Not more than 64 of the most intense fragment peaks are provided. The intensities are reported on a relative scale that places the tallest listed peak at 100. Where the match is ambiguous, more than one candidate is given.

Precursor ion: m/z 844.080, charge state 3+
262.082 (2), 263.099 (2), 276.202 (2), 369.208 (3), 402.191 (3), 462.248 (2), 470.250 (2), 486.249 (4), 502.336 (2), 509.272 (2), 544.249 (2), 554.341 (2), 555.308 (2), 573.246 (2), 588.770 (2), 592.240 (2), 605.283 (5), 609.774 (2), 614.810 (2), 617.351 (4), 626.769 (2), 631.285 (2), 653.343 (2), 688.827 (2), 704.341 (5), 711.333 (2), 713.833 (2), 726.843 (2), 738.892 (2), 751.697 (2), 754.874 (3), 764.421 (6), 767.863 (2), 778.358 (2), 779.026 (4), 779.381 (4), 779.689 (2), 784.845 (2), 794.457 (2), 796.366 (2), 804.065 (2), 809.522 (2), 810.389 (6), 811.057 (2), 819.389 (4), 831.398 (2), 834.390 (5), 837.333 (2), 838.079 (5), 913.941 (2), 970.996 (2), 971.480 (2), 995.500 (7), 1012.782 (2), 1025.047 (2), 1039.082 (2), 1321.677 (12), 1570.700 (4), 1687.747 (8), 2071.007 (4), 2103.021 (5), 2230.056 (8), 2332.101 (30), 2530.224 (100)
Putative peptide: VVTC[+57.0215]MIFKDDPDITMFDLNKK, probability 0.90
PTMs: carbamidomethylation on C4; Formula: C112H180N26O34S3; Theoretical neutral mass: 2529.2317 Da; Matched intensity: 59%; Bond coverage: 10 of 20; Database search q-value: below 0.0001
Ion assignments: 502.34 (y4), 617.35 (y5), 764.42 (y6), 555.31 (y9^2), 1321.68 (y11), 913.94 (y15^2), 2071.01 (y17), 2332.10 (y19), 811.06 (y20^3), 704.34 (b6), 605.28 (b10^2), 711.33 (b12^2), 767.86 (b13^2), 831.40 (y14-H2O^2), 573.25 (b5-H2O), 838.08 (p-H2O^3), 2530.22 (p)

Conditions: Proteolysis was carried out with trypsin.